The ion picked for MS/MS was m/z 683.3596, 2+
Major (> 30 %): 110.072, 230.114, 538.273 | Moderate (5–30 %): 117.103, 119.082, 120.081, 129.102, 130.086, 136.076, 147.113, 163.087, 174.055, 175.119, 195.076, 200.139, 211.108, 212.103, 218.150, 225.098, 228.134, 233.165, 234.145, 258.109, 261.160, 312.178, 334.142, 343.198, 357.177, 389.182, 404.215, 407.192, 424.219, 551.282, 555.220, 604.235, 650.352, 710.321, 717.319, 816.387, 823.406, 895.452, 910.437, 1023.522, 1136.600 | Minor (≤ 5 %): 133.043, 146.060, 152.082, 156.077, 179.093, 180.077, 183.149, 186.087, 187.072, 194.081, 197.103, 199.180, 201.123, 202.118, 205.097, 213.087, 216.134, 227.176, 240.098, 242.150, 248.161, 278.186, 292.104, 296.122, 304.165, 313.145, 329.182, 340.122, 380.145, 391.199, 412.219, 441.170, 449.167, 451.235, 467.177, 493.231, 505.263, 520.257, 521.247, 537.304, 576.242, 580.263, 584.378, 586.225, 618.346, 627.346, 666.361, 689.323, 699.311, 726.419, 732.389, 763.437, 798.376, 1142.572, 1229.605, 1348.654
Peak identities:
mz,ion
175.119,y(1) +R
312.178,y(2) +H
538.273,y(4) +PE
710.321,y(6) +GD
823.406,y(7) +L
910.437,y(8) +S
1023.522,y(9) +L
1136.600,y(10) +I
230.114,b(2) +TQ
343.198,b(3) +I
520.257,y(4)-18
521.247,y(4)-17
212.103,b(2)-18
213.087,b(2)-17
202.118,a(2)
199.180,int. IL-28
201.123,int. LS
227.176,int. IL
242.150,int. QI
110.072,immonium H
Leading candidate: TQILSLGDPEHR (high)
Molecular formula: C58H96N18O20; Explained intensity: 43%; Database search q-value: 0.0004; Protein's organism: Spodoptera frugiperda; Measured neutral mass: 1364.705 Da

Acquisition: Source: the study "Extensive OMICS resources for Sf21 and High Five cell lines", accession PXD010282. Organisms in this study: Spodoptera frugiperda and Trichoplusia ni. The sample: strain: Sf21; material: cells; extract: tryptic peptides, high pH reversed-phase prefractionated; method: MaxQuant Andromeda peak list, HCD FTMS. Digested with trypsin. Processing: isotope clusters collapsed and converted to charge 1; other peaks left as measured.